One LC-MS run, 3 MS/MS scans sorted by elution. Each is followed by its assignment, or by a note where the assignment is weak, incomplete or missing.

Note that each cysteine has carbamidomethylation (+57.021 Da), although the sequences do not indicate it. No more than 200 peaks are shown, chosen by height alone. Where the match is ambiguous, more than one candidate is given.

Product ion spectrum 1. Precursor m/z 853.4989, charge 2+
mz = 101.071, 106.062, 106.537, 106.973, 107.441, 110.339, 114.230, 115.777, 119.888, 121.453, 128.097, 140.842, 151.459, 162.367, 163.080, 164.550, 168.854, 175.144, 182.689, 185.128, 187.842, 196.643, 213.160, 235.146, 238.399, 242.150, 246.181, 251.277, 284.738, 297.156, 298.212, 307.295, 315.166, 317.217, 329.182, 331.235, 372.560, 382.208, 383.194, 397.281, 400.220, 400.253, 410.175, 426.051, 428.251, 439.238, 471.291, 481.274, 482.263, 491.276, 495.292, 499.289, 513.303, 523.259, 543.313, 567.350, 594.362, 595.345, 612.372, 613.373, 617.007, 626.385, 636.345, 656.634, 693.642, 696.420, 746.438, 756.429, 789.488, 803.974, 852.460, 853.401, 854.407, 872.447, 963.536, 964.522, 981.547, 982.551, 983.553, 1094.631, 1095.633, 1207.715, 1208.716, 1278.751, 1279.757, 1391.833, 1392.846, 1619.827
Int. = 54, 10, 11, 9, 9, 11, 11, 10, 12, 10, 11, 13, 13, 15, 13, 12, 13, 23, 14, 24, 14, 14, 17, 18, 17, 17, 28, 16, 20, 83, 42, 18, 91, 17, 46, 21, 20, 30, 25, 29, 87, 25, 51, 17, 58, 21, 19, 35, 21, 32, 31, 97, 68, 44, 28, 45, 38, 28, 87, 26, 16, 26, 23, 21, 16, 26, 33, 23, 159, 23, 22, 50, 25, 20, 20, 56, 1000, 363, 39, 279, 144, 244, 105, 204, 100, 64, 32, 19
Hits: unassigned

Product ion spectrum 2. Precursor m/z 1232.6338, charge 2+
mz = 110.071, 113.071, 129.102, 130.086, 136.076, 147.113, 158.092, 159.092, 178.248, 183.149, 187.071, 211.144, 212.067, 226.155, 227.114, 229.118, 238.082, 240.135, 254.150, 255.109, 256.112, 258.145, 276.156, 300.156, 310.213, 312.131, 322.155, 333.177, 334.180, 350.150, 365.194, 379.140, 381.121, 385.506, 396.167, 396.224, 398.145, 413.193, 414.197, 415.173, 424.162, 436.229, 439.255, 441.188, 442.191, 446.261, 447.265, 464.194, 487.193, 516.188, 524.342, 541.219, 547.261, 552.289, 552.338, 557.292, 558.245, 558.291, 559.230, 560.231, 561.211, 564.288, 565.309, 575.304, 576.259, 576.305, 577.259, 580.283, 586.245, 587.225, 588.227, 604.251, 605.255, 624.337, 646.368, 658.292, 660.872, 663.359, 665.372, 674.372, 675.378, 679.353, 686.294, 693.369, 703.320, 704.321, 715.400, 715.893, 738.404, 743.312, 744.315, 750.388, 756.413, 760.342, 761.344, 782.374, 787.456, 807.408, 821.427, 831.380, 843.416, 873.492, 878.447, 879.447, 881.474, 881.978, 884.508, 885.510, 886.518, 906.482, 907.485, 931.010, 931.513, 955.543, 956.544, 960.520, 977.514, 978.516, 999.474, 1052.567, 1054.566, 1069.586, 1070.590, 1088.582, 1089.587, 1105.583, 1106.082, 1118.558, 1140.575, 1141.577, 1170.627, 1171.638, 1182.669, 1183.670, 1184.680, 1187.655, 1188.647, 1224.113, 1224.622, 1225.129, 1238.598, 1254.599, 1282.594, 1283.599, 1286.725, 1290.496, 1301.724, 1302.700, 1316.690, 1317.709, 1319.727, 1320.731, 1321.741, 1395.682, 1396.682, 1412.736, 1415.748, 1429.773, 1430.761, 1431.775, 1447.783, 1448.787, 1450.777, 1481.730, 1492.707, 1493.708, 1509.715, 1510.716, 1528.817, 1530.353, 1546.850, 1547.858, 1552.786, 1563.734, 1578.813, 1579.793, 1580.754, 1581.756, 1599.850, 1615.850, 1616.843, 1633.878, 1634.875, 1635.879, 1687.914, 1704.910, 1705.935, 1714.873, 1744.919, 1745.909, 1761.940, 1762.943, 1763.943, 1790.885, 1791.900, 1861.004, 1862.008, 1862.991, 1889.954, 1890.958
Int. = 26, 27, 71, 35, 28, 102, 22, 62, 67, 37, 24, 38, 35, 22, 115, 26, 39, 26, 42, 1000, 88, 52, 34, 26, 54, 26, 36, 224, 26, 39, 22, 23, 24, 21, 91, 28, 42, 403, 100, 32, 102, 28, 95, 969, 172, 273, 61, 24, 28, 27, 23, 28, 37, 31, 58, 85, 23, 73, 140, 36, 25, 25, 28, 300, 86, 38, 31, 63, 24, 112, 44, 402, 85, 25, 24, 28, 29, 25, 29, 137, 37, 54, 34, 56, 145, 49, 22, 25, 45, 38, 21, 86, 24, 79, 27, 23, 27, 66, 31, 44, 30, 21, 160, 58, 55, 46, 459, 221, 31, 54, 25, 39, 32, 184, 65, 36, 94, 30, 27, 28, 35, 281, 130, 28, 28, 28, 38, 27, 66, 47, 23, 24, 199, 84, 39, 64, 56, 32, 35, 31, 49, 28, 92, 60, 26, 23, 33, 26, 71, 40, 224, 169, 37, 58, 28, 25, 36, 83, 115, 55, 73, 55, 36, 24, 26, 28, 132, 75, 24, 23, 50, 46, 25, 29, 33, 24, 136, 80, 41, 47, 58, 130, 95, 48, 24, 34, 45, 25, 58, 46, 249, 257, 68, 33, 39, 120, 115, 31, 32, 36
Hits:
- (+26.02)-NNWYVGASVQHLNAPLVELGEK, 85%
Intensity explained: 80%
Fragment annotation: 255.109: b2, 441.188: b3, 884.508: y8, 413.193: a3, 604.251: b4, 575.304: y5, 1069.586: y10, 446.261: y4, 1762.943: y17 iso1, 1761.940: y17, 333.177: y3, 1319.727: y12, 885.510: y8 iso1, 1182.669: y11, 955.543: y9, 442.191: b3 iso1, 1320.731: y12 iso1, 703.320: b5, 674.372: y6, 1580.754: b14, 1509.715: b13, 1070.590: y10 iso1, 1633.878: y15, 1861.004: y18, 1862.008: y18 iso1, 227.114: a2, 1430.761: y13-17, 587.225: b4-17, 424.162: b3-17, 147.113: y1, 414.197: a3 iso1, 439.255: internal PLVE, 1634.875: y15 iso1, 1282.594: b11, 256.112: b2 iso1, 576.259: a4, 605.255: b4 iso1, 557.292: y5-18, 1183.670: y11 iso1, 1429.773: y13-18, 1581.756: b14 iso1, 760.342: b6, 1510.716: b13 iso1, 1447.783: y13, 129.102: y1-18, 1763.943: y17 iso2, 956.544: y9 iso1, 159.092: imm. W, 447.265: y4 iso1, 1283.599: b11 iso1, 1744.919: y17-17, 552.338: internal PLVEL, 1616.843: y15-17, 1395.682: b12, 881.474: y17^2, 1448.787: y13 iso1, 1431.775: y13-17 iso1, 310.213: internal PLV, 258.145: y2-18, 1546.850: y14, 704.321: b5 iso1, 1635.879: y15 iso2, 1615.850: y15-18, 881.978: y17^2 iso1, 1547.858: y14 iso1, 1745.909: y17-17 iso1, 831.380: b7, 588.227: b4-17 iso1, 1791.900: b16 iso1, 931.010: y18^2, 1184.680: y11 iso2, 350.150: internal WY, 238.082: b2-17, 211.144: internal PL, 1106.082: y20^2 iso1, 576.305: y5 iso1, 743.312: b6-17, 1321.741: y12 iso2, 183.149: internal PL-28, 675.378: y6 iso1, 322.155: internal WY-28, 1890.958: b17 iso1, 130.086: y1-17, 1224.622: prec-17^2 iso1, 1704.910: y16, 276.156: y2, 686.294: b5-17, 1301.724: y12-18, 1790.885: b16, 1889.954: b17, 931.513: y18^2 iso1, 1224.113: prec-17^2, 577.259: a4 iso1, 1225.129: prec-17^2 iso2, 886.518: y8 iso2, 1563.734: b14-17, 396.224: internal LNAP, 136.076: imm. Y, 1493.708: b13-17 iso1, 1052.567: y10-17, 1254.599: a11, 1396.682: b12 iso1, 1105.583: y20^2, 436.229: internal HLNA, 761.344: b6 iso1, 113.071: a1, 787.456: y7, 999.474: b9-18, 334.180: y3 iso1, 1302.700: y12-17, 300.156: internal ELG, 229.118: internal VE, 1492.707: b13-17, 110.071: imm. H, 715.893: y13-17^2, 586.245: b4-18, 1481.730: a13, 187.071: internal GE, 1687.914: y16-17, 1528.817: y14-18, 464.194: internal NWY, 782.374: b14-17^2, 715.400: y13-18^2, 365.194: internal VQH, 744.315: b6-17 iso1

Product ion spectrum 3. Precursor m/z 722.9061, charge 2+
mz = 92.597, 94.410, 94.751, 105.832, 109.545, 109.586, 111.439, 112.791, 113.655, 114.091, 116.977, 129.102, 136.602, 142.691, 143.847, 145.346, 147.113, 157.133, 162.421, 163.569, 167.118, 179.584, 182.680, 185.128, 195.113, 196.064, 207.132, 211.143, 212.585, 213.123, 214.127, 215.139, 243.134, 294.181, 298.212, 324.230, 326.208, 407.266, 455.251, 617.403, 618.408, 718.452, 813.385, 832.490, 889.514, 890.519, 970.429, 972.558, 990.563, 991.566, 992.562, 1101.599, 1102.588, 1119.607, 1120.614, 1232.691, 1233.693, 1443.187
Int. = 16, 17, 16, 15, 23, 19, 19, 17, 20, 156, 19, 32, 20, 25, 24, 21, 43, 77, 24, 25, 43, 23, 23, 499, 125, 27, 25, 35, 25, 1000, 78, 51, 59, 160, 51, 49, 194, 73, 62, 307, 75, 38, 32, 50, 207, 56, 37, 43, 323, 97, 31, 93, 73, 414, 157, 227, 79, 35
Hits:
- (+42.01)-VAIETGNTPLLFK, 85%
Intensity explained: 88%
Fragment annotation: 213.123: b2, 185.128: a2, 1119.607: y10, 990.563: y9, 617.403: y5, 1232.691: y11, 889.514: y8, 326.208: b3, 294.181: y2, 1120.614: y10 iso1, 114.091: a1, 195.113: b2-18, 991.566: y9 iso1, 1101.599: y10-18, 1233.693: y11 iso1, 214.127: b2 iso1, 618.408: y5 iso1, 407.266: y3, 1102.588: y10-17, 455.251: b4, 243.134: internal IE, 890.519: y8 iso1, 298.212: a3, 215.139: internal IE-28, 832.490: y7, 324.230: internal PLL, 972.558: y9-18, 147.113: y1, 718.452: y6, 211.143: internal PL, 129.102: y1-18, 992.562: y9 iso2

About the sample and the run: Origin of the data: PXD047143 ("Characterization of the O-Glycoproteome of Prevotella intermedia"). Organism of origin: Prevotella intermedia ATCC 25611 = DSM 20706. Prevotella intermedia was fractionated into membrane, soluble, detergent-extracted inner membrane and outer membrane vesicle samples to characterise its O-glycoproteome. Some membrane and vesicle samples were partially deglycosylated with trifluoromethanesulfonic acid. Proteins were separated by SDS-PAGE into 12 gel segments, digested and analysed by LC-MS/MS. The sample: strain: ATCC 25611. Proteolysis was carried out with trypsin. Instrument used: Orbitrap Fusion Lumos.